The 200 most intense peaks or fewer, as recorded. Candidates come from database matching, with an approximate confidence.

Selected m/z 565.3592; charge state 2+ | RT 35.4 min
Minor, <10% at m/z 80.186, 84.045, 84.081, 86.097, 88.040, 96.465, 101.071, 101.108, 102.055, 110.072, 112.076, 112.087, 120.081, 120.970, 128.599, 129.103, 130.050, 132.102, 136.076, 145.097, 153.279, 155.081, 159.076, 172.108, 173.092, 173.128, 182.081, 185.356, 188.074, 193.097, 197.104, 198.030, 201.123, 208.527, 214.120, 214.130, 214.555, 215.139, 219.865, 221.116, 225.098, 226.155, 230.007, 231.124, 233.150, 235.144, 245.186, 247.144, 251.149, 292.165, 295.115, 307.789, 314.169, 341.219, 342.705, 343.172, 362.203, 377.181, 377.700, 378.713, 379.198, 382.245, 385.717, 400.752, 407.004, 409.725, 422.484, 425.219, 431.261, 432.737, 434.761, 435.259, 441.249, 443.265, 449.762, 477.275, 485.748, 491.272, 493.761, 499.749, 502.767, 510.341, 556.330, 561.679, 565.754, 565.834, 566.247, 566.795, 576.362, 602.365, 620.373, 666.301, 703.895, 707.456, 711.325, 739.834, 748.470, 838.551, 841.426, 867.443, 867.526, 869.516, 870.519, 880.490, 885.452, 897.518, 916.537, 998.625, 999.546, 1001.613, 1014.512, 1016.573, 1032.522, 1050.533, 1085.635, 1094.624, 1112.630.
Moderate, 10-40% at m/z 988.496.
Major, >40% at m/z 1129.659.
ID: KYSKIKHLL, 60%
Neutral mass: 1128.704 Da
Peak labels:
imm K-NH3: 84.081
imm L/I: 86.097
b8: 998.625
imm Y: 136.076
y7: 838.551
imm H: 110.072
y8: 1001.613
y3: 382.245
y4: 510.341
b6: 748.470
b5-H2O: 602.365
b5: 620.373
b2: 292.165
y2: 245.186
y1: 132.102
b7-H2O: 867.526
b7-NH3^2: 434.761
b7^2: 443.265
b3: 379.198
a1: 101.108

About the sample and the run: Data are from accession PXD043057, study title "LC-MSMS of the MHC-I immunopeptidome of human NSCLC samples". Sample from Homo sapiens. Conditions of this sample: material: lung tumor tissue; clinical group: non-small cell lung carcinoma; extract: MHC class I immunoprecipitation (W6/32), eluted peptides. No protease digestion was performed before the peptides were measured. MS/MS acquired on orbitrap.